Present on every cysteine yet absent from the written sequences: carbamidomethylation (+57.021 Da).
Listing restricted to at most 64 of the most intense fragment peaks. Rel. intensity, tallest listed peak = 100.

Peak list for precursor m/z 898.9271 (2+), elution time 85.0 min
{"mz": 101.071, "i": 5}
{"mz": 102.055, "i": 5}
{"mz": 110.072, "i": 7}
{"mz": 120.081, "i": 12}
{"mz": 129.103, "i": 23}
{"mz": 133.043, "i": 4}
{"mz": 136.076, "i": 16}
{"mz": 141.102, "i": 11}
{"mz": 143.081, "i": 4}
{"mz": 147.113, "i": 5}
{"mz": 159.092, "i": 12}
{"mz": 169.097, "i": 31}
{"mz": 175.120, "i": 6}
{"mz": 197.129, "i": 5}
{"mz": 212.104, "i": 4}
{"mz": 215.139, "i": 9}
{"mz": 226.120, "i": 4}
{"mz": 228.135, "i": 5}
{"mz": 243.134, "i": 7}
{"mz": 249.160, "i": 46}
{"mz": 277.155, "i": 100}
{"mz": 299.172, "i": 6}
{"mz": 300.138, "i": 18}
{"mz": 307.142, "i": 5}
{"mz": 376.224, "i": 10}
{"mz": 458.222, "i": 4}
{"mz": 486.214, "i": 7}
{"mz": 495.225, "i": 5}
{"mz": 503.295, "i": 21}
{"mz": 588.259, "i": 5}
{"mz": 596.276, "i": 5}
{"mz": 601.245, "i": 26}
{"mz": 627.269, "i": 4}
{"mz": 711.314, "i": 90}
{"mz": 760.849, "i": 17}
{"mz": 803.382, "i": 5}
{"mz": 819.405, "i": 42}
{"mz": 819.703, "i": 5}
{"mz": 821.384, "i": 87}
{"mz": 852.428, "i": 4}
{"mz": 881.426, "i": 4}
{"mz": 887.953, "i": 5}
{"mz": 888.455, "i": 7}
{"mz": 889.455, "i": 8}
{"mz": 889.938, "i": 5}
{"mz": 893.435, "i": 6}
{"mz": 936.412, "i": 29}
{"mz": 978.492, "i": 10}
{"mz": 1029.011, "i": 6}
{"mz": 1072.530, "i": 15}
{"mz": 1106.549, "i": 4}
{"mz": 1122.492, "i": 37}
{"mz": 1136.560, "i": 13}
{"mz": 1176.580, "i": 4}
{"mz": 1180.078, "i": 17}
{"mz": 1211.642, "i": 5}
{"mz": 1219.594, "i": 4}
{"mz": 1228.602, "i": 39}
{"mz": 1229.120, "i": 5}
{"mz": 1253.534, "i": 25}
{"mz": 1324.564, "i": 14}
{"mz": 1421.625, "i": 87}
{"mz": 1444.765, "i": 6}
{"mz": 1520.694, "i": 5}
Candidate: YLVPAMWDPQTSTCK (99%)
Molecular formula: C80H121N19O24S2; Calculated mass: 1795.8273 Da; Matched intensity: 69%; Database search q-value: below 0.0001; Measured neutral mass: 1795.840 Da; Order not fixed by the main ion series: Y1-L2, P9-Q10, S12-T13
Ion assignments: b2 at 277.155, y12++ at 711.314, y7 at 821.384, y12 at 1421.625, a2 at 249.160, y9 at 1122.492, internal PA at 169.097, y8 at 936.412, internal PAMWD at 601.245, y10 at 1253.534, y1-H2O at 129.103, internal PAM at 300.138, y13++ at 760.849, imm(Y) at 136.076, y11 at 1324.564, imm(W) at 159.092, internal PA-CO at 141.102, b3 at 376.224, y5 at 596.276, y1 at 147.113, internal VP at 197.129, y13 at 1520.694, y4 at 495.225, y2 at 307.142, imm(Q) at 101.071, imm(C(cam)) at 133.043, internal PQ at 226.120, y10++ at 627.269

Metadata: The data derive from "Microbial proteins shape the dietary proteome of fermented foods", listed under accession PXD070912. Recorded for this sample: material: tempeh; extract: SDS lysate, S-Trap tryptic peptides. The protein sample was treated with trypsin for digestion. Precursors were fragmented using HCD; instrument: Orbitrap Exploris 480.